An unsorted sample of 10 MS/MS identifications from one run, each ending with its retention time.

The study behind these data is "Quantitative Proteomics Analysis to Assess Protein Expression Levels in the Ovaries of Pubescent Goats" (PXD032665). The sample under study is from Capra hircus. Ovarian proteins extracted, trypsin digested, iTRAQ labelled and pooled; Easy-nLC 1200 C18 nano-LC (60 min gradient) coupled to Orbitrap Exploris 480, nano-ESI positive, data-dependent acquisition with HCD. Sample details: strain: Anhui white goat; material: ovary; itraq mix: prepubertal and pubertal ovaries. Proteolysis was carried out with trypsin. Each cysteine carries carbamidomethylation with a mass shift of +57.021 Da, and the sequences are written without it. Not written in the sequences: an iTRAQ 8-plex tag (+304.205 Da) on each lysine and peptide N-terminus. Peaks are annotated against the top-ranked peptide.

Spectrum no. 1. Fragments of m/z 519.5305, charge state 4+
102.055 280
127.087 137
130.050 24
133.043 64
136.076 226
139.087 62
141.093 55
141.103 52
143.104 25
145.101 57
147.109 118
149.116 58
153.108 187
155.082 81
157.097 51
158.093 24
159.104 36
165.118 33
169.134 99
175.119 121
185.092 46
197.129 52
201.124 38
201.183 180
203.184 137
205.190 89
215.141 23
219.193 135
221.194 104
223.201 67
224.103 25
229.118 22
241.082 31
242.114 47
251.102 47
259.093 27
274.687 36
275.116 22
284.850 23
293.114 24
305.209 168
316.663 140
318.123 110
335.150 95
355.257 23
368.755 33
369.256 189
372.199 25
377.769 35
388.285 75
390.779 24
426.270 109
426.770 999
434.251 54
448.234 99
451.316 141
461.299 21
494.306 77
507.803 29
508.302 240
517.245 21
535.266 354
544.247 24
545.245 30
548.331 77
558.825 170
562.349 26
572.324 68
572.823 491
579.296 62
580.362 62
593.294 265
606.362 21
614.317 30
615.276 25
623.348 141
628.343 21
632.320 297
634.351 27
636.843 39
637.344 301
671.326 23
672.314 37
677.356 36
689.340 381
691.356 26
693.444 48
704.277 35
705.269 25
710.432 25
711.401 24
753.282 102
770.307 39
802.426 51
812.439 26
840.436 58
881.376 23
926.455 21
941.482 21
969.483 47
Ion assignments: E immonium (102.055), internal GP-CO (127.087), C(cam) immonium (133.043), Y immonium (136.076), internal GP (155.082), internal PS-CO (157.097), y1-NH3 (158.093), y1 (175.119), internal PS (185.092), internal SI (201.124), internal GPS-H2O (224.103), internal EE-H2O (241.082), internal GPS (242.114), internal EE (259.093), internal YE (293.114), y5^2+ (316.663), y2-NH3 (318.123), y2 (335.150), b1^2+ (369.256), b2^2+ (426.770), y3 (448.234), b3^2+ (508.302), y4 (535.266), b4^2+ (572.823), b5-H2O^2+ (628.343), y5 (632.320), b5^2+ (637.344), y6-H2O (671.326), y6-NH3 (672.314), y6 (689.340), y7 (802.426)
Proposed sequence: KDYEEIGPSICR
Probability correct: 99%
Recorded at 33.4 min

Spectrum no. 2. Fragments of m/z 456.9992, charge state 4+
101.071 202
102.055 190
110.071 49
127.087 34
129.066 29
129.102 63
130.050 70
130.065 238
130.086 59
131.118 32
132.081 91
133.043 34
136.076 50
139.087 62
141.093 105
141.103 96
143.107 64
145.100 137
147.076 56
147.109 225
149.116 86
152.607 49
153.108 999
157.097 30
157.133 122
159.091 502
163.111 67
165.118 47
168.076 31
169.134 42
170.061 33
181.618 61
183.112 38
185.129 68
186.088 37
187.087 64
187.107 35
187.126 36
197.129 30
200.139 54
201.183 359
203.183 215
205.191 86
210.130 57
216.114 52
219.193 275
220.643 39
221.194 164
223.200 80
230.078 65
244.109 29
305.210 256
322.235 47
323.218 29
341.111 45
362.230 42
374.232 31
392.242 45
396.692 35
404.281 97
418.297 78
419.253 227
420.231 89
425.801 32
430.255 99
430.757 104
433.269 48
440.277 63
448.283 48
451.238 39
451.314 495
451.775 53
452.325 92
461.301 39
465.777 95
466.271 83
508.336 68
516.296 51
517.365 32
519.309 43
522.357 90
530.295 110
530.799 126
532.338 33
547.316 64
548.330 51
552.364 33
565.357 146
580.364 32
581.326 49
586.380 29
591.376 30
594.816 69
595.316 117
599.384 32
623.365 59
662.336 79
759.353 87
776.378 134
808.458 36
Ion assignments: Q immonium (101.071), W immonium (159.091), whole tag (305.210), b1 (419.253), y1 (451.314), b2 (547.316), y2-NH3 (548.330), y2 (565.357), b3 (662.336), b4-NH3 (759.353), b4 (776.378), y4 (808.458)
Proposed sequence: NQDNLQGWNK
Probability correct: 99%
Recorded at 31.7 min

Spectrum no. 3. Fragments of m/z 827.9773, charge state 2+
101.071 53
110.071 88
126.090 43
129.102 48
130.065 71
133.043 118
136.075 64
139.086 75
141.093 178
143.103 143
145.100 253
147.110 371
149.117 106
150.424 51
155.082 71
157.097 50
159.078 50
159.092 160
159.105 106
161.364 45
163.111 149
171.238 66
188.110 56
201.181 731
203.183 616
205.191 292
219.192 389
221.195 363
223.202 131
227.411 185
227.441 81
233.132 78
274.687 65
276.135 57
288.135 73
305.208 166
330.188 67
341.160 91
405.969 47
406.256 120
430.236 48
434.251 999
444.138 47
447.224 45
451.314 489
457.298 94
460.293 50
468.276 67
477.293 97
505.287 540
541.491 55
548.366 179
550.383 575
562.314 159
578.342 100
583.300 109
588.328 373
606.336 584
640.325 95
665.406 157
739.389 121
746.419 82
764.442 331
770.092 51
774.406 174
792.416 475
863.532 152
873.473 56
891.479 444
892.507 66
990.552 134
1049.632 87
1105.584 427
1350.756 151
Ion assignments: W immonium (159.092), internal TW (288.135), whole tag (305.208), a1 (406.256), b1 (434.251), y1 (451.314), a2 (477.293), b2 (505.287), y2 (550.383), a3 (578.342), b3-H2O (588.328), b3 (606.336), y3 (665.406), b4-H2O (774.406), b4 (792.416), y5 (863.532), b5-H2O (873.473), b5 (891.479), b6 (990.552), y6 (1049.632), b7 (1105.584)
Proposed sequence: EATWVVDVK
Probability correct: 99%
Recorded at 43.2 min

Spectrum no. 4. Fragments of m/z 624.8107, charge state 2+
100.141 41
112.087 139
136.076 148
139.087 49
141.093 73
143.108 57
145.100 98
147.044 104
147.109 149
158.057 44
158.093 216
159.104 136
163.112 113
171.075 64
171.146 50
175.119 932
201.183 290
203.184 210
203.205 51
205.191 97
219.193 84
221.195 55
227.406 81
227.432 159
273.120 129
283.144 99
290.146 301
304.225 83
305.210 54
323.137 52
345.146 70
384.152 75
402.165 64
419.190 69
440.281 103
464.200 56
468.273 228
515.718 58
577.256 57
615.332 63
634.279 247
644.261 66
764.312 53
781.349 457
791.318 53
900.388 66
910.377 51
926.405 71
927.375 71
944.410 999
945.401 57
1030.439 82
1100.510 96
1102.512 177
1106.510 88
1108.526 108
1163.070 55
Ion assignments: R-NH3 immonium (112.087), Y immonium (136.076), y1-NH3 (158.093), y1 (175.119), y2-NH3 (273.120), y2 (290.146), whole tag (305.210), y3-NH3 (402.165), y3 (419.190), a1 (440.281), b1 (468.273), y5 (577.256), y6 (634.279), y7-NH3 (764.312), y7 (781.349)
Proposed sequence: YFGGTEDR
Probability correct: 99%
Recorded at 29.6 min

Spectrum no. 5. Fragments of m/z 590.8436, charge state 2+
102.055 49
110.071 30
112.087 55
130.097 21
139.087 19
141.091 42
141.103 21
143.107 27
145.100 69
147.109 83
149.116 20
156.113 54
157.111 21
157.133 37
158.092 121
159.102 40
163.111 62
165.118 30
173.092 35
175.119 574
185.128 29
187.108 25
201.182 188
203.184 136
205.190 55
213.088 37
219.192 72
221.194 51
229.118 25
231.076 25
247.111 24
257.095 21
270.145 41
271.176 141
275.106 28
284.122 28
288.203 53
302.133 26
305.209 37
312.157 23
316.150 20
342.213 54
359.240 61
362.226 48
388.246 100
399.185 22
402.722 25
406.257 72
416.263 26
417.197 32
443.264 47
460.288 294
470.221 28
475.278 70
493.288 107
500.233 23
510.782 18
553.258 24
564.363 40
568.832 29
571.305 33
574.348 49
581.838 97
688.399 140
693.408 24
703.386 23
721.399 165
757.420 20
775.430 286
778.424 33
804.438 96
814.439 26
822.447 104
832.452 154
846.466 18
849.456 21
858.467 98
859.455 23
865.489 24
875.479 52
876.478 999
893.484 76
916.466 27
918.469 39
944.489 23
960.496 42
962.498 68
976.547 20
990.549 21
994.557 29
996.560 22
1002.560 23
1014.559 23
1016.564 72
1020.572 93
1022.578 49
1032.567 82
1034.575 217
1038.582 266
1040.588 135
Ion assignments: E immonium (102.055), R-NH3 immonium (112.087), y1-NH3 (158.092), y1 (175.119), y2-NH3 (271.176), internal ETA-H2O (284.122), y2 (288.203), internal ETA (302.133), internal SVE (316.150), y3-NH3 (342.213), y3 (359.240), b1 (406.257), internal SVET (417.197), y4-NH3 (443.264), y4 (460.288), b2-H2O (475.278), b2 (493.288), a3 (564.363), b3-H2O (574.348), p-H2O^2+ (581.838), y6 (688.399), a4 (693.408), b4-H2O (703.386), b4 (721.399), y7-H2O (757.420), y7 (775.430), b5-H2O (804.438), b5 (822.447), a6 (865.489), b6-H2O (875.479), b6 (893.484)
Proposed sequence: TSVETALR
Probability correct: 99%
Recorded at 30.4 min

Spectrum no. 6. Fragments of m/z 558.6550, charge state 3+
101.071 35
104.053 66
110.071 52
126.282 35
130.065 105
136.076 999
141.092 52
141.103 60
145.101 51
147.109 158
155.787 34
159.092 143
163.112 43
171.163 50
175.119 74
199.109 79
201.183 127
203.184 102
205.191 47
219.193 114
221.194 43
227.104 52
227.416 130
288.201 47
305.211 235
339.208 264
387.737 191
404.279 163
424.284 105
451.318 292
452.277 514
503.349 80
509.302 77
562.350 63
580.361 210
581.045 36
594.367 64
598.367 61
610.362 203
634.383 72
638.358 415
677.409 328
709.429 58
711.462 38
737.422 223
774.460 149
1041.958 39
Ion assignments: Y immonium (136.076), W immonium (159.092), whole tag (305.211), y3^2+ (339.208), y4^2+ (387.737), a1 (424.284), y1 (451.318), b1 (452.277), y2-H2O (562.350), y2 (580.361), a2 (610.362), b2 (638.358), y3 (677.409), a3 (709.429), b3 (737.422), y4 (774.460)
Proposed sequence: FWVYPPEK
Probability correct: 99%
Recorded at 46.6 min

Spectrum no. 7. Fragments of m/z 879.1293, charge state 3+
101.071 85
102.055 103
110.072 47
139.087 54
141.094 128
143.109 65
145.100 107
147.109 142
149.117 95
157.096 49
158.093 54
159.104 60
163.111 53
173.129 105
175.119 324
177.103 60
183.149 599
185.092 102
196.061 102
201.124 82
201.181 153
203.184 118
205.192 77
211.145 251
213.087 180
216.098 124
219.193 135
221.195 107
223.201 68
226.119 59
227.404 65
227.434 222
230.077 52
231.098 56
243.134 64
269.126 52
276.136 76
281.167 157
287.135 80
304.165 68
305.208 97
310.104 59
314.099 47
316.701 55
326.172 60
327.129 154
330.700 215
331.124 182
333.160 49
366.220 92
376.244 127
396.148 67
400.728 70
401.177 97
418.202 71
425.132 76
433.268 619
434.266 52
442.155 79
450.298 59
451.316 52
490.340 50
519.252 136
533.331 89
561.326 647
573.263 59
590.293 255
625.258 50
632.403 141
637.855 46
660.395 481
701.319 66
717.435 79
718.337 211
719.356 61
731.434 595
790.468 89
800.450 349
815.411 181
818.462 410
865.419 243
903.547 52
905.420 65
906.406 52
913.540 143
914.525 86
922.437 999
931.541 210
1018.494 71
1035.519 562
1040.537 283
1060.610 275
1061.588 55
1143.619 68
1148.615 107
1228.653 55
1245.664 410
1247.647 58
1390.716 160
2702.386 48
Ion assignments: Q immonium (101.071), E immonium (102.055), y1-NH3 (158.093), internal SL-CO (173.129), y1 (175.119), internal PI-CO (183.149), internal DP-CO (185.092), internal SL (201.124), internal PI (211.145), internal DP (213.087), internal TN (216.098), internal ND (230.077), internal ET (231.098), internal LE (243.134), internal FQ (276.136), y2-NH3 (287.135), y2 (304.165), internal DPI (326.172), internal NDP (327.129), internal TND (331.124), y3-NH3 (401.177), y3 (418.202), b1 (433.268), y4 (519.252), a2 (533.331), b2 (561.326), y5-NH3 (573.263), y5 (590.293), a3 (632.403), b3 (660.395), y6-NH3 (701.319), y6 (718.337), b4 (731.434), a5 (790.468), b5-H2O (800.450), b5 (818.462), y7 (865.419), y8-NH3 (905.420), b6-H2O (913.540), b6-NH3 (914.525), y8 (922.437), b6 (931.541), y9-NH3 (1018.494), y9 (1035.519), b7 (1060.610), b8-H2O (1143.619), y10 (1148.615), y11-NH3 (1228.653), y11 (1245.664), b10 (1390.716)
Proposed sequence: QQVASLETNDPILGFQATNER
Probability correct: 90%
Recorded at 49.1 min

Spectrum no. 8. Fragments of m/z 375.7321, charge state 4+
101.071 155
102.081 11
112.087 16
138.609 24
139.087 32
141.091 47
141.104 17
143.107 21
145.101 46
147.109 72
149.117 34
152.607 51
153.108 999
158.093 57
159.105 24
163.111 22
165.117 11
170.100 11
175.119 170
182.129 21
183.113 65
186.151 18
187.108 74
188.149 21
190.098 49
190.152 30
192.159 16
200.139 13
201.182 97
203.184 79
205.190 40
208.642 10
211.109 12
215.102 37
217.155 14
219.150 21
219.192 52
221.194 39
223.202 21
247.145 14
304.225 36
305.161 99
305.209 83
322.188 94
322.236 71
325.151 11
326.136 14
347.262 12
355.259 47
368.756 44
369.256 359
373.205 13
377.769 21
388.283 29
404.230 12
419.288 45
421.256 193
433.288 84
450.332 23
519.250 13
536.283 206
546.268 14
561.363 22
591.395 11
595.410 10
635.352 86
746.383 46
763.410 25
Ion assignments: Q immonium (101.071), R-NH3 immonium (112.087), y1-NH3 (158.093), y1 (175.119), y2-NH3 (305.161), y2 (322.188), b1^2+ (369.256), y6-H2O^2+ (373.205), y3-NH3 (404.230), y3 (421.256), b2^2+ (433.288), y4 (536.283), y5 (635.352), y6-NH3 (746.383), y6 (763.410)
Proposed sequence: KQVDVFR
Probability correct: 99%
Recorded at 30.6 min

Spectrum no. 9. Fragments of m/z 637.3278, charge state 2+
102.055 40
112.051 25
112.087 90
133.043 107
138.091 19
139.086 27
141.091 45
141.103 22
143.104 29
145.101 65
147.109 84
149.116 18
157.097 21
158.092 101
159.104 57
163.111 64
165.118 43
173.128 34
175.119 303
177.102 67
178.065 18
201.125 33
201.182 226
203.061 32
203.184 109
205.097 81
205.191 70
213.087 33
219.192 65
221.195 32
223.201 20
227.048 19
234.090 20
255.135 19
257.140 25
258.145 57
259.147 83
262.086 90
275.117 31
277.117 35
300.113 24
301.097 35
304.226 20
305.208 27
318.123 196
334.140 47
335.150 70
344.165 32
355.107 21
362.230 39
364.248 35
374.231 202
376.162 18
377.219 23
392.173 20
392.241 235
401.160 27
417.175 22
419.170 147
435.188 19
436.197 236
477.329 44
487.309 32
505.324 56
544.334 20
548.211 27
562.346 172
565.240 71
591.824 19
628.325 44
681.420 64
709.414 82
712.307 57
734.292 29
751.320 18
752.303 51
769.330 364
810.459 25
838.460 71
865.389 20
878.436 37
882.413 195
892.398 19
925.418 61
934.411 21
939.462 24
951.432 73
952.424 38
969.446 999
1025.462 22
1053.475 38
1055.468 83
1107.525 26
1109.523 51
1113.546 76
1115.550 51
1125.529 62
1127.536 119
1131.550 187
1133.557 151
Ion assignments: E immonium (102.055), R-NH3 immonium (112.087), C(cam) immonium (133.043), y1-NH3 (158.092), y1 (175.119), y2-NH3 (318.123), internal GFE (334.140), y2 (335.150), a1 (364.248), y6-H2O^2+ (376.162), b1 (392.241), y3-NH3 (419.170), internal GFET (435.188), y3 (436.197), a2 (477.329), b2 (505.324), b3-H2O (544.334), y4-NH3 (548.211), b3 (562.346), y4 (565.240), p-H2O^2+ (628.325), a4 (681.420), b4 (709.414), y5 (712.307), y6-H2O (751.320), y6-NH3 (752.303), y6 (769.330), b5 (838.460), y7-NH3 (865.389), y7 (882.413)
Proposed sequence: SIGFETCR
Probability correct: 99%
Recorded at 31.6 min

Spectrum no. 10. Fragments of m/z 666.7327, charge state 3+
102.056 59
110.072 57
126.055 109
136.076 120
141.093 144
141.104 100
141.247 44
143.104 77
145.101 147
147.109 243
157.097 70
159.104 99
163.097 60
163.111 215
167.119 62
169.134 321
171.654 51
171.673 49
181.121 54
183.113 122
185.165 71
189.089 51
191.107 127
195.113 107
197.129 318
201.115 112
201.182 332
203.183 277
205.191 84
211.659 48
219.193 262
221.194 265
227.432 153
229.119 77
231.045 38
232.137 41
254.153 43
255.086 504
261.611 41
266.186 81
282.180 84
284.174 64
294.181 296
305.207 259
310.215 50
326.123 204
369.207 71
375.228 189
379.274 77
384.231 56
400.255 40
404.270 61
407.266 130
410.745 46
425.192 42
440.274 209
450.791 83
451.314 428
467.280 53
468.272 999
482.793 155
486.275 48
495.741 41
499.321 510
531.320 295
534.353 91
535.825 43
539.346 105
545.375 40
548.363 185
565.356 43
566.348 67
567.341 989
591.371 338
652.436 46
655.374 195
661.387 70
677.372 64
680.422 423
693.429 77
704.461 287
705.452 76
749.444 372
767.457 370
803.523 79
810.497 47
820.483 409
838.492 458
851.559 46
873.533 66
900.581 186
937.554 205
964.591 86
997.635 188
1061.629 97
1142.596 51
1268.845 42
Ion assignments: Y immonium (136.076), internal VPP (294.181), internal PPVL (407.266), a1 (440.274), y6-CH4SO^2+ (450.791), y1 (451.314), b1 (468.272), y6^2+ (482.793), y7-CH4SO^2+ (499.321), y7^2+ (531.320), y2-CH4SO (534.353), a2 (539.346), b2 (567.341), y3-CH4SO (591.371), a3 (652.436), y3 (655.374), b3 (680.422), y4-CH4SO (704.461), b4-H2O (749.444), b4 (767.457), y5-CH4SO (803.523), a5 (810.497), b5-H2O (820.483), b5 (838.492), y6-CH4SO (900.581), b6 (937.554), y6 (964.591), y7-CH4SO (997.635), y7 (1061.629)
Proposed sequence: YVISAVPPVLGM(+15.99)K
Probability correct: 99%
Recorded at 50.8 min